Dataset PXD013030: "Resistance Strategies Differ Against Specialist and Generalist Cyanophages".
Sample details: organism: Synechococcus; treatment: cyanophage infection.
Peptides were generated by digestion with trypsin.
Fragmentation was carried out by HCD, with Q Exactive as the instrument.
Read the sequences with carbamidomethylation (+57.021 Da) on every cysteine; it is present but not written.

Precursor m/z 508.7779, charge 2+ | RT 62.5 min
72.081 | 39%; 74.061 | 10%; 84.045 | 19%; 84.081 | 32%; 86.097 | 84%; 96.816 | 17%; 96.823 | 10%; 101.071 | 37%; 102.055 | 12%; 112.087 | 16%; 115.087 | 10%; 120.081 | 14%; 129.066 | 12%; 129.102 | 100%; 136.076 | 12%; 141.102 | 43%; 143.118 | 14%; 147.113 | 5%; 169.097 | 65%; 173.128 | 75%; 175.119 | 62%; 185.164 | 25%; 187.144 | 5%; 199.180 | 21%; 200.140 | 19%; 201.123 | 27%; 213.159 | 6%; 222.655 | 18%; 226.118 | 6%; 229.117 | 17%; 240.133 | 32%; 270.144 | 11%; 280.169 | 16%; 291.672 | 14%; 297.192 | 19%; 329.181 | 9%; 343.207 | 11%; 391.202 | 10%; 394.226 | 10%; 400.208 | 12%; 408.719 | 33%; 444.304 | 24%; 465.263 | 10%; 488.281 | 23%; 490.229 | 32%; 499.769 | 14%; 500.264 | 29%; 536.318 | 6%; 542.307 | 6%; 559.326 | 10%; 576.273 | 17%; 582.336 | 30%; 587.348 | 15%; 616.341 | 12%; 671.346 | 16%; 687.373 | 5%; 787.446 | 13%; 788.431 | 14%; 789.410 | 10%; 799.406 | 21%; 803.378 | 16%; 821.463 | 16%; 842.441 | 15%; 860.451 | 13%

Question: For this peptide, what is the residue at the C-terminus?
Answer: R, that is, arginine.

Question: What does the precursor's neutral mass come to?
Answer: The value is 1015.541 Da, the product of (m/z − 1.00728) and 2.

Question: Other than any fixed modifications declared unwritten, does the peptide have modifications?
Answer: No modification to report.

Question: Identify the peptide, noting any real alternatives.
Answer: SLQEDLRR
Match probability: 0.99

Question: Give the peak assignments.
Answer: {"86.097": "immonium L/I", "173.128": "a2", "175.119": "y1", "101.071": "immonium Q", "408.719": "y6^2+", "500.264": "prec-17^2+", "201.123": "b2", "444.304": "y3", "799.406": "y6-17", "84.045": "immonium E-18", "671.346": "y5-17", "112.087": "immonium R-17", "280.169": "y4^2+", "842.441": "b7", "499.769": "prec-18^2+", "400.208": "y6-17^2+", "102.055": "immonium E", "465.263": "y7^2+", "559.326": "y4", "329.181": "b3", "542.307": "y4-17"}

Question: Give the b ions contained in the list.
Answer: b2, b3 and b7.

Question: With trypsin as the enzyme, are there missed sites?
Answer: Cleavage was missed after R7, for a total of 1.

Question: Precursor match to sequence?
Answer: Calculation gives m/z 508.7778, hence an error of +0.2 ppm.